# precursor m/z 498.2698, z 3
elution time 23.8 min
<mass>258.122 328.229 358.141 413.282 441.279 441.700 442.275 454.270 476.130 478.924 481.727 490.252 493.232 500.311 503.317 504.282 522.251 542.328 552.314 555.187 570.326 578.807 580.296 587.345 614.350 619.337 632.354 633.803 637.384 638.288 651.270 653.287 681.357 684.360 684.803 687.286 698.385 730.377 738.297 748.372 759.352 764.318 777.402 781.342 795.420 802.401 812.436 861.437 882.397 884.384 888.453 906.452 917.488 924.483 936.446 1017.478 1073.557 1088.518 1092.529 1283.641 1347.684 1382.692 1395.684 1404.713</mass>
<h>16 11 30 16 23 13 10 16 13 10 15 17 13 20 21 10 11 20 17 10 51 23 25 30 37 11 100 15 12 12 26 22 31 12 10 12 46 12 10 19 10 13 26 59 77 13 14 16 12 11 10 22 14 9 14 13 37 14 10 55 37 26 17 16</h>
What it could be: {"KQALEQYEEVKK": 0.90}
PTMs: none | Chemical formula: C66H109N17O22 | Precursor error: -3.8 ppm | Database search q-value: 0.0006 | Organism: Homo sapiens | Neutral mass: 1491.788 Da
Peak assignments:
632.354	y5
795.420	y6
570.326	b5
698.385	b6
1347.684	y11-NH3
614.350	y5-H2O
681.357	b6-NH3
777.402	y6-H2O
441.279	b4
906.452	y7-NH3
503.317	y4
542.328	a5
552.314	b5-H2O
413.282	a4
861.437	b7

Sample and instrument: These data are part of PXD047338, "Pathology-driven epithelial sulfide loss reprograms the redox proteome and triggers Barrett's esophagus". Sample species: Homo sapiens. Sample details: material: esophageal biopsy. Proteins were subjected to digestion with trypsin. The instrument in this experiment was timsTOF Pro 2.